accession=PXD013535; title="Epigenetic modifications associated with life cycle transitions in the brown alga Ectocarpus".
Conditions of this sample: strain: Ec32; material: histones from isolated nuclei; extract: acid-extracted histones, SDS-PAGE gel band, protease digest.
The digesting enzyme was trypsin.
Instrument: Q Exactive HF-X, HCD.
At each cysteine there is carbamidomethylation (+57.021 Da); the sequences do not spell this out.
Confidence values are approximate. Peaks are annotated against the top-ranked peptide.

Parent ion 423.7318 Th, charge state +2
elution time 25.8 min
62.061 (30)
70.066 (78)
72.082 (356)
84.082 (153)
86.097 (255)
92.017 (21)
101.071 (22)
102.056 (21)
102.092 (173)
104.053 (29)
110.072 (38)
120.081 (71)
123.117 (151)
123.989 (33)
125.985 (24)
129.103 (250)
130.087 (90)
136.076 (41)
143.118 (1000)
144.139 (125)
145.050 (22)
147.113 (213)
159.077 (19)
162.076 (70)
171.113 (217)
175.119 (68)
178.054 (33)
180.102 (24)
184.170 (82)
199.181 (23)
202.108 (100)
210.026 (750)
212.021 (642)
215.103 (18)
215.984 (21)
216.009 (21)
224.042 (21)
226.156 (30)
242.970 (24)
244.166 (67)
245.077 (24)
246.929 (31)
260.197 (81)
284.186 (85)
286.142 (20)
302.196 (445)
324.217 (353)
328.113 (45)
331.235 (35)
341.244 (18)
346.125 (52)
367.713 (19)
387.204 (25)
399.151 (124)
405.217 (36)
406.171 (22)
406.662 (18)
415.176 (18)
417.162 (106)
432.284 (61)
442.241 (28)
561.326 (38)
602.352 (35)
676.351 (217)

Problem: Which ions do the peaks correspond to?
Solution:
147.113,y1 +K
260.197,y2 +I
331.235,y3 +A
432.284,y4 +T
561.326,y5 +E
676.351,y6 +D
171.113,b2 +AV
286.142,b3 +D
129.103,y1-H2O
130.087,y1-NH3
143.118,a2
328.113,int DET-H2O
346.125,int DET
417.162,int DETA
72.082,imm(V)
84.082,imm(K-NH3)
86.097,imm(L/I)
102.056,imm(E)

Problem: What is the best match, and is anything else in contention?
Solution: {"AVDETAIK": "99%"}

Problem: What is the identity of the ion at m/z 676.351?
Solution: The peak at m/z 676.351 is the ion y6, which here means the last 6 residues (DETAIK), charge 1+.

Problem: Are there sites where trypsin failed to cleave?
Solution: Missed sites: 0.

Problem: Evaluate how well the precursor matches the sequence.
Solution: The calculated m/z comes out at 423.7320, for an error of -0.5 ppm.